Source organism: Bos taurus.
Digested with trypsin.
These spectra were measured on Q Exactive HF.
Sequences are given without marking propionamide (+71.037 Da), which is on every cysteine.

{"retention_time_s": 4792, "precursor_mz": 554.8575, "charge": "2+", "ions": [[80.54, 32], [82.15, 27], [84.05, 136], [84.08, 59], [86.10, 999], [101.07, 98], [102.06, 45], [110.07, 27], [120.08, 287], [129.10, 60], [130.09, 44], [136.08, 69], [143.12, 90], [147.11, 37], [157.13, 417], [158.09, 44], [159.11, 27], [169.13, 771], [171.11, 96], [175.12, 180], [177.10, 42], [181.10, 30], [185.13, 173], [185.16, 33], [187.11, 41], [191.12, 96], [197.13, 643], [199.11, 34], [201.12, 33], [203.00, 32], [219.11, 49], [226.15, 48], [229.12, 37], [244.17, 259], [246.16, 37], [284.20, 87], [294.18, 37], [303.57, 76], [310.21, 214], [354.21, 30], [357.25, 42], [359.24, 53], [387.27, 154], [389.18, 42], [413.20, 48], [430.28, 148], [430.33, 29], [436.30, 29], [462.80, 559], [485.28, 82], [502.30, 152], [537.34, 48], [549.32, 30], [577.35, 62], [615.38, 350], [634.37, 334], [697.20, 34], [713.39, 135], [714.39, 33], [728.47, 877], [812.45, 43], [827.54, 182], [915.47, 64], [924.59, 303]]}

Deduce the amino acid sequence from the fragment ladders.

Converting the precursor at m/z 554.8575 (2+) to neutral mass gives 1107.700 Da.

y fragments, read from the C-terminus, starting with one water and one proton (19.018):
y1 175.12: +156.10 = R
y3 387.27: +212.15 = a gap (could be L/I + V, in either order)
y4 502.30: +115.03 = D
y5 615.38: +113.08 = L/I
y6 728.47: +113.09 = L/I
y7 827.54: +99.07 = V
y8 924.59: +97.05 = P
Final y -> MH+: 184.12 = a gap (could be A + L/I, in either order)

Combined: [184.12]PVLLD[212.15]R. These steps give only the mass of each gap. Mass does not tell L from I, so L stands for either.

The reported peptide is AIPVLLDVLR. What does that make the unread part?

The gap of 184.12 is AI, calculated 184.121.
The gap of 212.15 is VL, calculated 212.152.
Peptide mass: 1107.702 Da (calculated).

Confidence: secure
Peak identities: 86.10 is L/I immonium, 728.47 is y6, 169.13 is int(PV-CO), 197.13 is int(PV), 462.80 is y8++, 157.13 is a2, 615.38 is y5, 924.59 is y8, 310.21 is int(IPV), 827.54 is y7, 175.12 is y1, 185.13 is b2, 387.27 is y3, 502.30 is y4, 158.09 is y1-NH3, 229.12 is int(LD), 201.12 is int(LD-CO)
Probably co-isolated: VALVTASTDGIGFAIAR (3+), giving 171.11 is b2, 246.16 is y2, 284.20 is b3, 359.24 is y3, 430.28 is y4, 577.35 is y5, 634.37 is y6